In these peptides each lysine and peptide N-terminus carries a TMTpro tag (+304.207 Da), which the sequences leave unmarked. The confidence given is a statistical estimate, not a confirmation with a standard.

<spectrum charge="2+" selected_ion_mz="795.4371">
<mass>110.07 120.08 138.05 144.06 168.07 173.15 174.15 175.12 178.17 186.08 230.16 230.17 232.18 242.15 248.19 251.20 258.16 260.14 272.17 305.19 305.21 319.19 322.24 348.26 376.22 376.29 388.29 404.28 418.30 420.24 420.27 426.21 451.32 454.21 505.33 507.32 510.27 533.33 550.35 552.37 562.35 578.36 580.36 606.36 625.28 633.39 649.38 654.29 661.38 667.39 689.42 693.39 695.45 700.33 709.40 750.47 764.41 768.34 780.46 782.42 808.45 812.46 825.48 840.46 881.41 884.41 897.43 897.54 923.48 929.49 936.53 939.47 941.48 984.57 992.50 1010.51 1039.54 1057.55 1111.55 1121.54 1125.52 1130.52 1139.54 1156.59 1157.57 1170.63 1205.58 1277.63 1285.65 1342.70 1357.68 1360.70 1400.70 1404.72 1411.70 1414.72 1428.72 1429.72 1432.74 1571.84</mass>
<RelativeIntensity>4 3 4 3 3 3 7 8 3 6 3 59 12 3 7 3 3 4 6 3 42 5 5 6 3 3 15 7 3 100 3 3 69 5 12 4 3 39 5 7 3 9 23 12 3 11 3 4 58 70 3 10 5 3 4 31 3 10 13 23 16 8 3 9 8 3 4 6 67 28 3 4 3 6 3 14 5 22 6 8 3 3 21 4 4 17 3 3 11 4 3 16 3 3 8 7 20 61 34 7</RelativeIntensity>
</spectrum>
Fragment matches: 451.32 -> y1, 580.36 -> y2, 667.39 -> y3, 782.42 -> y4, 929.49 -> y5, 1057.55 -> y6, 1170.63 -> y7, 420.24 -> b1, 533.33 -> b2, 661.38 -> b3, 808.45 -> b4, 923.48 -> b5, 1010.51 -> b6, 1139.54 -> b7, 562.35 -> y2-18, 649.38 -> y3-18, 764.41 -> y4-18, 1039.54 -> y6-18, 992.50 -> b6-18, 1121.54 -> b7-18, 505.33 -> a2, 633.39 -> a3, 780.46 -> a4, 1111.55 -> a7, 242.15 -> internal IQ, 120.08 -> F immonium, 305.21 -> cleaved tag
What it could be:
1) DIQFDSEK [99%]
Molecular formula: C58[13C]14H114N12[15N]4O23 | Calculated mass: 1588.8594 Da | Bonds covered: 7 of 7 | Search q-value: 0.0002 | Protein: Polyunsaturated fatty acid 5-lipoxygenase (Alox5, P48999) | Species: Mus musculus | Neutral mass: 1588.860 Da

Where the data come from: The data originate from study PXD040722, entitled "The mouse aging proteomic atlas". Source organism: Mus musculus. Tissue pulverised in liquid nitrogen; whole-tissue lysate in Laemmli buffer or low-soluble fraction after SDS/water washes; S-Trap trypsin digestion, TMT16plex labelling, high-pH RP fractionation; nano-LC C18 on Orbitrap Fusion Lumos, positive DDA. Recorded for this sample: strain: C57BL/6J; genotype: wild type; mixed in run: ages 6, 15, 24 and 30 months. The digestion used trypsin. MS instrument: Orbitrap Fusion Lumos.